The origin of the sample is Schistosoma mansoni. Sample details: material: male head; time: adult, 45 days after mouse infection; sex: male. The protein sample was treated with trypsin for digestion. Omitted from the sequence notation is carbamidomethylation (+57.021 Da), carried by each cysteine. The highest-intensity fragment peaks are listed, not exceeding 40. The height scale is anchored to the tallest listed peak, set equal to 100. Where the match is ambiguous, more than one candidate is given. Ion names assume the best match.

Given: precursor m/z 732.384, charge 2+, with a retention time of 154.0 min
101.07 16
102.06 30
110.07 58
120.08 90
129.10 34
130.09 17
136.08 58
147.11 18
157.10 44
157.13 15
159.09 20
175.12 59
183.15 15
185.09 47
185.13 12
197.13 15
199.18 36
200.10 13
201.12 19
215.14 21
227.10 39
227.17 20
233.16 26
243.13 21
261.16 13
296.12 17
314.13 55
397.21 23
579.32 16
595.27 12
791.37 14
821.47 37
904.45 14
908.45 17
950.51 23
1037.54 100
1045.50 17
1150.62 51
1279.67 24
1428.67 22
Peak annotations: 175.12 -> y1 | 821.47 -> y6 | 950.51 -> y7 | 1037.54 -> y8 | 1150.62 -> y9 | 1279.67 -> y10 | 185.09 -> b2 | 314.13 -> b3 | 296.12 -> b3-H2O | 157.10 -> a2 | 201.12 -> LS internal | 215.14 -> EL-CO internal | 227.10 -> PE internal | 233.16 -> IF-CO internal | 243.13 -> EL internal | 261.16 -> IF internal | 102.06 -> imm E | 120.08 -> imm F | 159.09 -> imm W
Rank 1: SPELSESWIFLR - 90%
Formula: C68H102N16O20; Calculated mass: 1462.7456 Da; Bonds covered: 6 of 11; Protein: Ubiquinone biosynthesis protein (A0A3Q0KEM3); Residues: 254-265; Organism: Schistosoma mansoni; Neutral mass: 1462.753 Da; Order not fixed by the main ion series: S1-P2, S7-L11